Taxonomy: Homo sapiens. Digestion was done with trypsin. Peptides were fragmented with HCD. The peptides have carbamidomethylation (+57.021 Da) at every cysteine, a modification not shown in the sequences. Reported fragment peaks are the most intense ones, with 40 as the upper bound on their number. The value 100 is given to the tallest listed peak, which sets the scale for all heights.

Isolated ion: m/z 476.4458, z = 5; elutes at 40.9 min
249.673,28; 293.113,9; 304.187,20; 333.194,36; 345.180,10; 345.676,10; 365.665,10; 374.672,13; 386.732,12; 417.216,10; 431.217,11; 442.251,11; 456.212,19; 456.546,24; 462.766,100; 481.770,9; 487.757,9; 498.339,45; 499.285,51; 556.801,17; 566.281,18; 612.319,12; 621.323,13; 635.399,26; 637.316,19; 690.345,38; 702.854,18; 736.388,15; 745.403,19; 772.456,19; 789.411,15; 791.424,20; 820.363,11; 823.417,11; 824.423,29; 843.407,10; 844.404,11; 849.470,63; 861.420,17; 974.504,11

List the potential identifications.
{"(+43.01)-HLEHSTIIYEDPQHHPLLR": "firm, 99%"}

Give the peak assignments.
499.285 y(8)(2+); 498.339 y(4); 333.194 y(8)(3+); 249.673 y(4)(2+); 635.399 y(5); 772.456 y(6); 702.854 y(11)(2+); 861.420 b(7); 556.801 y(9)(2+); 621.323 y(10)(2+); 374.672 b(6)(2+); 386.732 y(6)(2+); 612.319 y(10)-H2O(2+); 431.217 b(7)(2+); 442.251 y(7)-NH3(2+); 974.504 b(8); 843.407 b(7)-H2O; 365.665 b(6)-H2O(2+); 487.757 b(8)(2+); 293.113 int(YE)

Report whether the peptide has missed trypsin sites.
None.